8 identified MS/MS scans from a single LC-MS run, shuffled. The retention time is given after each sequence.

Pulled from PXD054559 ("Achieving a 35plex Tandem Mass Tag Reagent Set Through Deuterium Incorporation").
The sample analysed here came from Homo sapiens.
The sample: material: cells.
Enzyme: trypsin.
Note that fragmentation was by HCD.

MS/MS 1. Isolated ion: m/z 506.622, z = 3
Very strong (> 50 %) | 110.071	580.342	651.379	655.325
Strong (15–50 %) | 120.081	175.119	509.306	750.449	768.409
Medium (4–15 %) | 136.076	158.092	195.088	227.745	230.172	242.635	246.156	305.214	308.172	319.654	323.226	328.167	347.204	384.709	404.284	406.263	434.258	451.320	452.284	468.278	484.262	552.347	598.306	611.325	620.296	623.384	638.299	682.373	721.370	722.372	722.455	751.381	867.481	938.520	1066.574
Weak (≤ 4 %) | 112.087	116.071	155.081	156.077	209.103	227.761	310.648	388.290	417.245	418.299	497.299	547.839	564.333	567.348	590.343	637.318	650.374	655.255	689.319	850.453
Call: (tmtpro)-FGAAVLGNHTAR (near certain)
Peak annotations: b4 (651.38), y6 (655.33), b3 (580.34), immonium H (110.07), y7 (768.41), b5 (750.45), b2 (509.31), immonium F (120.08), y1 (175.12), y3 (347.20), whole tag (305.21), a3 (552.35), b1 (452.28), y4 (484.26), a4 (623.38), y6-NH3 (638.30), y8 (867.48), y7 2+ (384.71), y5 (598.31), y11 (1066.57), y6 2+ (328.17), a5 (722.46), y2 (246.16), y7-NH3 (751.38), y9 (938.52), y4 2+ (242.64), y1-NH3 (158.09), y6-NH3 2+ (319.65), immonium R-NH3 (112.09), y8-NH3 (850.45), y6-H2O (637.32)
RT: 32.8 min

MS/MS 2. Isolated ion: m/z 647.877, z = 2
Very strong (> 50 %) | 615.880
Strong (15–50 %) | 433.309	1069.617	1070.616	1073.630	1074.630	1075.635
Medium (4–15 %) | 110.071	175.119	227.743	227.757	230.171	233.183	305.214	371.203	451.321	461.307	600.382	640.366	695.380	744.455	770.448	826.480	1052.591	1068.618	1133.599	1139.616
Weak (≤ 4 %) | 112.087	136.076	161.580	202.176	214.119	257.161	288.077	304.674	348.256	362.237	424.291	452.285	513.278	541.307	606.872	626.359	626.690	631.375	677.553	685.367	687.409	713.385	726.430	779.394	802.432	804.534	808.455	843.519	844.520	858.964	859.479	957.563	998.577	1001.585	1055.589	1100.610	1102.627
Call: (tmtpro)-GVM(ox)SLVNVR (near certain)
Peak annotations: precursor-CH4SO 2+ (615.88), a2 (433.31), y1 (175.12), b4 (695.38), b2 (461.31), y7-CH4SO (770.45), b5-CH4SO (744.46), y5 (600.38), y3-NH3 (371.20), whole tag (305.21), b7-CH4SO (957.56), y6 (687.41), b4-CH4SO (631.38), y2-NH3 (257.16), b5 (808.46), b1 (362.24), b8-H2O (1102.63), immonium R-NH3 (112.09)
RT: 38.4 min

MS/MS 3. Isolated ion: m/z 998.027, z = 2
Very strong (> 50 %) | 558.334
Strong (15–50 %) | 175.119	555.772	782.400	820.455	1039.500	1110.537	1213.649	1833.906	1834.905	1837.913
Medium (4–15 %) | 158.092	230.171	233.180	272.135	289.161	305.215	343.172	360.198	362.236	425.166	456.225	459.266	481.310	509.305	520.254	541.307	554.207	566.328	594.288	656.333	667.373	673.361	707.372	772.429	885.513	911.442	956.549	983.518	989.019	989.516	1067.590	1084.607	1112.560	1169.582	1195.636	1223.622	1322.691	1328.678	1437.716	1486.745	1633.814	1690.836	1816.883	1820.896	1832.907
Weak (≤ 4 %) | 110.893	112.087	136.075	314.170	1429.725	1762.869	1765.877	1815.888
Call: (tmtpro)-GFGTDEQAIVDVVANR (near certain)
Peak annotations: y5 (558.33), y11 (1213.65), b5 (782.40), b8 (1110.54), y1 (175.12), b7 (1039.50), b1 (362.24), y10 (1084.61), y6 (673.36), y9 (956.55), b6 (911.44), b11 (1437.72), b9 (1223.62), y7 (772.43), y14 (1486.75), y4 (459.27), b2 (509.31), y8 (885.51), y3 (360.20), y2-NH3 (272.14), b4 (667.37), a2 (481.31), y12 (1328.68), precursor-NH3 2+ (989.52), y11-H2O (1195.64), y3-NH3 (343.17), b3 (566.33), y15 (1633.81), whole tag (305.22), y6-NH3 (656.33), y2 (289.16), precursor-H2O 2+ (989.02), y5-NH3 (541.31), y10-NH3 (1067.59), y1-NH3 (158.09), b10 (1322.69), y13 (1429.73), immonium R-NH3 (112.09), VDV internal (314.17)
RT: 74.1 min

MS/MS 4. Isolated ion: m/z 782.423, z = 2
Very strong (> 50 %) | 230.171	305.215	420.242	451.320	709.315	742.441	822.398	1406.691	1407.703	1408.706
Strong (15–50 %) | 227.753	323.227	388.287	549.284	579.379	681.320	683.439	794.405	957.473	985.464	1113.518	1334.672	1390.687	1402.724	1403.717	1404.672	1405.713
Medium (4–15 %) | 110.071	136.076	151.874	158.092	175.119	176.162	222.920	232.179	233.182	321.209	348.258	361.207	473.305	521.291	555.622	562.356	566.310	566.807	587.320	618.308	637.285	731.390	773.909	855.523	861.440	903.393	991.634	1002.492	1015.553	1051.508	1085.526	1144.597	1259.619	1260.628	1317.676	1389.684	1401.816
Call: (tmtpro)-DEC(cam)IYQK(tmtpro) (near certain)
Peak annotations: b4 (822.40), b3 (709.32), y1 (451.32), y3 (742.44), whole tag (305.22), b1 (420.24), b5 (985.46), y2 (579.38), b6 (1113.52), a3 (681.32), a4 (794.41), b2 (549.28), a5 (957.47), y4 (855.52), y5 (1015.55), y6 (1144.60), a6 (1085.53), immonium Y (136.08), a2 (521.29), precursor-NH3 2+ (773.91), y2-NH3 (562.36)
RT: 26.5 min

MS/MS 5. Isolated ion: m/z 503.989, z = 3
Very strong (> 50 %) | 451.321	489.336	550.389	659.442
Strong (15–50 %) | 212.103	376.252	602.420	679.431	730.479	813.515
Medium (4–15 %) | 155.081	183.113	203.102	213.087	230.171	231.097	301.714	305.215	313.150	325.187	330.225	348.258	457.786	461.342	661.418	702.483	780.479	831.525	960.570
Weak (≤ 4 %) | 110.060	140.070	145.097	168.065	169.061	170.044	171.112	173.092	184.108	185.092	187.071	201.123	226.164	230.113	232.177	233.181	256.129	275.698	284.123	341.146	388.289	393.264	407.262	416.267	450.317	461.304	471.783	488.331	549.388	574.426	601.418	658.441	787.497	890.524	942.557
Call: (tmtpro)-AILGATEVK(tmtpro) (near certain)
Peak annotations: y1 (451.32), b2 (489.34), b4 (659.44), y2 (550.39), b3 (602.42), b1 (376.25), b5 (730.48), GAT-H2O internal (212.10), b6-H2O (813.52), y3 (679.43), TE internal (231.10), TE-CO internal (203.10), whole tag (305.22), a5 (702.48), a2 (461.34), TE-H2O internal (213.09), AT-H2O internal (155.08), y3-H2O (661.42), b6 (831.53), a1 (348.26), y4 (780.48), b7 (960.57), AT internal (173.09), GAT internal (230.11), a3 (574.43), b7-H2O (942.56), y2 2+ (275.70), LG internal (171.11), y1 2+ (226.16), y6-H2O (890.52), AT-CO internal (145.10)
RT: 50.9 min

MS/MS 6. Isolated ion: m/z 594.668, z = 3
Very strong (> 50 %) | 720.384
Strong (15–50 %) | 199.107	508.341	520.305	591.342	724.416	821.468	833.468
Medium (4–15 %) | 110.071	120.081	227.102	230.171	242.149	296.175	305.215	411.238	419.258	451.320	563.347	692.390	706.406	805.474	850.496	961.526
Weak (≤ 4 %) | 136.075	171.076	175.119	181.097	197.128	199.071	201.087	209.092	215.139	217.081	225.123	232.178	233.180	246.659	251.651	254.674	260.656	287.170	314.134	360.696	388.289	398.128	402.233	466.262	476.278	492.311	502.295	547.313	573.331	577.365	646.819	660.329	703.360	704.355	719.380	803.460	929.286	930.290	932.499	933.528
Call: (tmtpro)-NTAELQPESGK(tmtpro) (near certain)
Peak annotations: b4 (720.38), y5 (821.47), b3 (591.34), b5 (833.47), b2 (520.31), PE-CO internal (199.11), y2 (508.34), y4 (724.42), PE internal (227.10), y1 (451.32), b6 (961.53), a4 (692.39), y5 2+ (411.24), b1 (419.26), whole tag (305.22), LQ internal (242.15), y4-H2O (706.41), a5 (805.47), a3 (563.35), a6 (933.53), y5-H2O 2+ (402.23), b2-H2O (502.30), PES internal (314.13), y6-H2O 2+ (466.26), PE-H2O internal (209.09), y6-NH3 (932.50), y5-H2O (803.46), b3-H2O (573.33), a2 (492.31), AE internal (201.09), y2 2+ (254.67), ES-H2O internal (199.07), ES internal (217.08), y3-H2O (577.37), b4-NH3 (703.36)
RT: 22.9 min

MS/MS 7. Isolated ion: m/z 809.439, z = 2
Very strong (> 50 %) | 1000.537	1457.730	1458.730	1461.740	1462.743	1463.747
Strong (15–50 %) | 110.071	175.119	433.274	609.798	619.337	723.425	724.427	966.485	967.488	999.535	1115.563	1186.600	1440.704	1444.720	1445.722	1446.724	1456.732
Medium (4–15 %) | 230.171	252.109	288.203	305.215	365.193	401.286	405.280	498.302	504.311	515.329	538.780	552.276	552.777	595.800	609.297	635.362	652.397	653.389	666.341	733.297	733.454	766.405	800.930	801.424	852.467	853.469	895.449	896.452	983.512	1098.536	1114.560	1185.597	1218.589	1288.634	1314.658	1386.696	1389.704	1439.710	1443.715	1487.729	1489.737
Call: (tmtpro)-QADFEAHNILR (near certain)
Peak annotations: immonium H (110.07), y1 (175.12), y8 (999.54), y6 (723.43), b3 (619.34), b1 (433.27), b6 (966.49), b5 (895.45), whole tag (305.22), b8 2+ (609.30), y4-NH3 (498.30), y4 (515.33), a1 (405.28), y10 (1185.60), b4 (766.41), y2 (288.20), b7 2+ (552.28), b2 (504.31), y3 (401.29), y5-NH3 (635.36), precursor-NH3 2+ (800.93), y7 (852.47), HNI internal (365.19), y9 (1114.56)
RT: 34.4 min

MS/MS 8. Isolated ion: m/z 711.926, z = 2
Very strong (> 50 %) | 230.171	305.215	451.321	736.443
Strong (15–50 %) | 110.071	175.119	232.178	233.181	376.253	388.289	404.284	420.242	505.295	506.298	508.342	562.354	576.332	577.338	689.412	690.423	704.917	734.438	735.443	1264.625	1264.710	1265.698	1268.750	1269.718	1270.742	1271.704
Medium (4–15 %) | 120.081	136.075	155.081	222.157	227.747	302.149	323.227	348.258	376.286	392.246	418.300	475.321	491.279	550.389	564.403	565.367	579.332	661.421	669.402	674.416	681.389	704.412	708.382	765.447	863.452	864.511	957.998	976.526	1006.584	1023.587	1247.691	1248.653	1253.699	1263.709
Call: (tmtpro)-AEAIPEGK(tmtpro) (very likely)
Peak annotations: y1 (451.32), whole tag (305.22), b1 (376.25), y4 (734.44), b3 (576.33), b4 (689.41), y2 (508.34), b2 (505.30), a1 (348.26), a4 (661.42)
RT: 26.3 min